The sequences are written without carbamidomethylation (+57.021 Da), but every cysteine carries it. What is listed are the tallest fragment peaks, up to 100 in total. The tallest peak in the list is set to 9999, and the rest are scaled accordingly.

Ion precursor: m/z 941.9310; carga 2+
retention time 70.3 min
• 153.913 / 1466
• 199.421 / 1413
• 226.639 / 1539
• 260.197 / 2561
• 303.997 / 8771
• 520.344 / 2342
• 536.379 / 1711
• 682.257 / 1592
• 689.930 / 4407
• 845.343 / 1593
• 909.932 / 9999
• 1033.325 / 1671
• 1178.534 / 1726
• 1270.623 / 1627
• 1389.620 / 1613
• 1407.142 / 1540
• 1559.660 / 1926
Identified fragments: y2 +LK (260.197); y4 +LF (520.344); y11 (1389.620); b12(2+) (682.257); b14-CH4SO (1559.660); prec-CH4SO(2+) (909.932)
Sequence: TTGPHFTDEDM[+15.9949]DLFLK, possible

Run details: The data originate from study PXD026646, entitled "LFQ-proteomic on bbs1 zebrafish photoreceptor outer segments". Sample from Danio rerio. The sample: material: photoreceptor outer segments (retina); genotype: bbs1 knockout; time: adult, 5 months; extract: sucrose gradient enriched outer segments. The sample was digested using trypsin. Precursors were fragmented using HCD; instrument: Q Exactive HF.